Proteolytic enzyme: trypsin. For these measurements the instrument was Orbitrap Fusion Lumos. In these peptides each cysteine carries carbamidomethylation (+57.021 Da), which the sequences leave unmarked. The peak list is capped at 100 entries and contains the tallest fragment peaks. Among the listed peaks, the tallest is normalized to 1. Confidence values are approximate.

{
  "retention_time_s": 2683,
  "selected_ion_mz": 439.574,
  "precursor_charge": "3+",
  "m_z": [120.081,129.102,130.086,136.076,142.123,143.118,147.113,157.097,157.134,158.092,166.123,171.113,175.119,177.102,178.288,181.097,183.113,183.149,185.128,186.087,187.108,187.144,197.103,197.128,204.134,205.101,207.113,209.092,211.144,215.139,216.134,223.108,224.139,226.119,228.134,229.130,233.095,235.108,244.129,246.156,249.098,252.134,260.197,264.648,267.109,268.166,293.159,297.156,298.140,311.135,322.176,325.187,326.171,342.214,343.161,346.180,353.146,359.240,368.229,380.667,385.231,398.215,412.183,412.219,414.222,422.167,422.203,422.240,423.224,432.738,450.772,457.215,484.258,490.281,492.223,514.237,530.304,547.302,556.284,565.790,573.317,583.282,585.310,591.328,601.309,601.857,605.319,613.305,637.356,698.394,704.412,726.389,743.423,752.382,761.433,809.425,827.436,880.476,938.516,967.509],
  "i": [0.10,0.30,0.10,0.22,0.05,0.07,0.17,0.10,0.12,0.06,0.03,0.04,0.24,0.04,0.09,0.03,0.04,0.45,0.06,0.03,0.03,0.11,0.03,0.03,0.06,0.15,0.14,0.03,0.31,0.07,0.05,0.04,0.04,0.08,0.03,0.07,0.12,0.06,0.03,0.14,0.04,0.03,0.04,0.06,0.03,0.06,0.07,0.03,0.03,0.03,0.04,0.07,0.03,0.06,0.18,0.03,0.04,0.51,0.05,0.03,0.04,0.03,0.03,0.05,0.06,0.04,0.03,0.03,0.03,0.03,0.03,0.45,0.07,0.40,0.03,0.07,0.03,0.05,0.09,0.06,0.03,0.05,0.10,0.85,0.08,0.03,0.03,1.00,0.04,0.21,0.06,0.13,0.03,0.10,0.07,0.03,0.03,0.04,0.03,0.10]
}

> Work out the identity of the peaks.
ion	m/z
y1 +R	175.12
y2 +A	246.16
y3 +I	359.24
y4 +M	490.28
y5 +T	591.33
y6 +I	704.41
y7 +G	761.43
b5	457.22
b6 +V	556.28
b7 +G	613.31
b8 +I	726.39
b9 +T	827.44
b9²⁺	414.22
y1-NH3	158.09
y2-NH3	229.13
y3-NH3	342.21
y5-H2O	573.32
y7-H2O	743.42
y8-NH3²⁺	422.24
b2-NH3	197.10
b9-H2O	809.43
a7	585.31
a8	698.39
int VG-CO	129.10
int GI-CO	143.12
int VG	157.10
int GI	171.11
int IT-CO	187.14
int IT-H2O	197.13
int TM-CO	205.10
int IT	215.14
int TM	233.10
int GADV	343.16
int ITM	346.18

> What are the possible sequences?
GRGADVGITMIAR
Estimated confidence: 99%
Competing matches: none
Probable second peptide in the scan: IAYSKDFETLK [z=3] - y1 147.11, b2 185.13, y2 260.20, y5 637.36, y6 752.38, y7 880.48, y8 967.51